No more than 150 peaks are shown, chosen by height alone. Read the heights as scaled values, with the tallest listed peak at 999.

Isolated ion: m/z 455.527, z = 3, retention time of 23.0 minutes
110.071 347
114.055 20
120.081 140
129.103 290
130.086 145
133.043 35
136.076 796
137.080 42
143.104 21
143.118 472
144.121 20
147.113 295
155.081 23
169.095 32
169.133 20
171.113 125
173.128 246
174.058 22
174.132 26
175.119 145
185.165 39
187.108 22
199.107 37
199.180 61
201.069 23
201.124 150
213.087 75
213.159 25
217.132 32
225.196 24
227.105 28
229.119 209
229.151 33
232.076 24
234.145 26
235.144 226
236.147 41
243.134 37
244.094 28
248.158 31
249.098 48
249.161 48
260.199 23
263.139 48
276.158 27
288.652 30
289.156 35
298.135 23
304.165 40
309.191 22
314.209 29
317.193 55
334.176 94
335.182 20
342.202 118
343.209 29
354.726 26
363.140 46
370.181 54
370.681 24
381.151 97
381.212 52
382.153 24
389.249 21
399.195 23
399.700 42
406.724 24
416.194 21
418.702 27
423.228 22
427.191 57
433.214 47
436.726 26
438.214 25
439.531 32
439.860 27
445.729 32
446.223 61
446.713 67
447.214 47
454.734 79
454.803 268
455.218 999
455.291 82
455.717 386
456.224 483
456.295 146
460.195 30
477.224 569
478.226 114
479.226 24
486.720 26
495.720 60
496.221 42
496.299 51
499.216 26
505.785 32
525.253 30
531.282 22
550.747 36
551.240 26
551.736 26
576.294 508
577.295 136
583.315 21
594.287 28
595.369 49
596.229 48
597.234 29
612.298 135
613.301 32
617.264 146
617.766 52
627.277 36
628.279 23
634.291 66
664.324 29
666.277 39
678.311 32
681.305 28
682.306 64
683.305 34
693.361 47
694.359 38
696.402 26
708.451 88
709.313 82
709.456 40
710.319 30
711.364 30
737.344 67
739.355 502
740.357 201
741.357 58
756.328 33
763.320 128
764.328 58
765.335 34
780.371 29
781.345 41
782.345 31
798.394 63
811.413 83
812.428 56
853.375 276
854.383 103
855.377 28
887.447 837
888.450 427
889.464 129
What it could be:
1) MDQHPEMDFSK (high)
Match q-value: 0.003
From protein: Nuclear migration protein nudC (Nudc, O35685)
Location: 318-328
Organism: Mus musculus
Precursor neutral mass: 1363.559 Da
Termini: one end was not made by the enzyme
Stretches of unproven order: D2-Q3, M7-D8
Annotation:
110.071  Imm-H
120.081  Imm-F
129.103  y_1-H2O
130.086  y_1-NH3
147.113  y_1
234.145  y_2
381.212  y_3
427.191  y_7^2
478.226  y_4-H2O
479.226  y_4-H2O iso1
486.720  y_8-H2O^2
495.720  y_8^2
496.221  y_8^2 iso1
550.747  y_9-H2O^2
551.240  y_9-NH3^2
617.264  y_10^2
617.766  y_10^2 iso1
627.277  y_5
628.279  y_5 iso1
756.328  y_6
853.375  y_7
854.383  y_7 iso1

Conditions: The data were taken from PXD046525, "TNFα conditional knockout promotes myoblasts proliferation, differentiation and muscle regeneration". Sampled organism(s): Mus musculus. Conditions of this sample: material: primary myoblasts; genotype: floxed control (Tnf flox); time: 2 days differentiation; extract: cytoplasmic protein fraction. Protease used: trypsin. Instrument = Orbitrap Exploris 480; fragmentation = HCD.